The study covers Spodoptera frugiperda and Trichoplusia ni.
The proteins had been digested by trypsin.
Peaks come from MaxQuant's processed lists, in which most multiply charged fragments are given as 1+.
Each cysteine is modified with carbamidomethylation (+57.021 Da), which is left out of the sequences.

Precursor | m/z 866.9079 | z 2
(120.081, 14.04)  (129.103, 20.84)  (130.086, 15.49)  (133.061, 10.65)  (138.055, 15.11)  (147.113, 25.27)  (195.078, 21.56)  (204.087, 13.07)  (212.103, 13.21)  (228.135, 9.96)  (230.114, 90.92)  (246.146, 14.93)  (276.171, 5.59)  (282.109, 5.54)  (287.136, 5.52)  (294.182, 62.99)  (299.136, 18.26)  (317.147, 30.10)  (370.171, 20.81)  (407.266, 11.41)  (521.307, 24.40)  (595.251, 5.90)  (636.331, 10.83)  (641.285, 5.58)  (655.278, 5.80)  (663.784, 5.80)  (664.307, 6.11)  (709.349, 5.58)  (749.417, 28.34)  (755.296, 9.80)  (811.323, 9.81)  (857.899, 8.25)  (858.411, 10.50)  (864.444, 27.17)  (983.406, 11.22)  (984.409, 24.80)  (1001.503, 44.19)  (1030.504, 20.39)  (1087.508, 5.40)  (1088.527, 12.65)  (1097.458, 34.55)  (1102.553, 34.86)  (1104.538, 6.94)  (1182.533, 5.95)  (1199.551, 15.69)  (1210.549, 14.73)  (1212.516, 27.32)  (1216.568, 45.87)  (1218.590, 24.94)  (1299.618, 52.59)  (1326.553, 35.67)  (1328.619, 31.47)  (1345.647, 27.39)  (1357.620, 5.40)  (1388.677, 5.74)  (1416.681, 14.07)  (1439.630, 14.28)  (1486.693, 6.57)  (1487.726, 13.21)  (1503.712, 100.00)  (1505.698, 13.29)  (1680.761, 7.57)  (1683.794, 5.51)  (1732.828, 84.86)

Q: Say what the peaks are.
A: 147.113 y1; 294.182 y2; 407.266 y3; 521.307 y4; 636.331 y5; 749.417 y6; 864.444 y7; 1001.503 y8; 1102.553 y9; 1345.647 y11; 1416.681 y12; 1503.712 y13; 230.114 b2; 317.147 b3; 984.409 b9; 1212.516 b11; 1326.553 b12; 663.784 b12^2; 1439.630 b13; 129.103 y1-18; 130.086 y1-17; 276.171 y2-18; 1328.619 y11-17; 1486.693 y13-17; 212.103 b2-18; 299.136 b3-18; 370.171 b4-18; 655.278 b12-17^2; 857.899 prec-18^2; 858.411 prec-17^2; 228.135 internal NL; 287.136 internal QSA; 120.081 imm(F)

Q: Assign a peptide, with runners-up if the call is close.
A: TQSAQDTHDLDNLFK (confidence 0.99)

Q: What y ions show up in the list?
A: y1, y2, y3, y4, y5, y6, y7, y8, y9, y11, y12 and y13.

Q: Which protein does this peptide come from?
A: Secernin-3 (LOC113495543, A0A7E5VP53, Trichoplusia ni), residues 374 to 388.

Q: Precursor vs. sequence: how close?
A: The mass error is -3.0 ppm, as the calculated m/z is 866.9105.

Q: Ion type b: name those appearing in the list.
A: b2, b3, b9, b11, b12 and b13.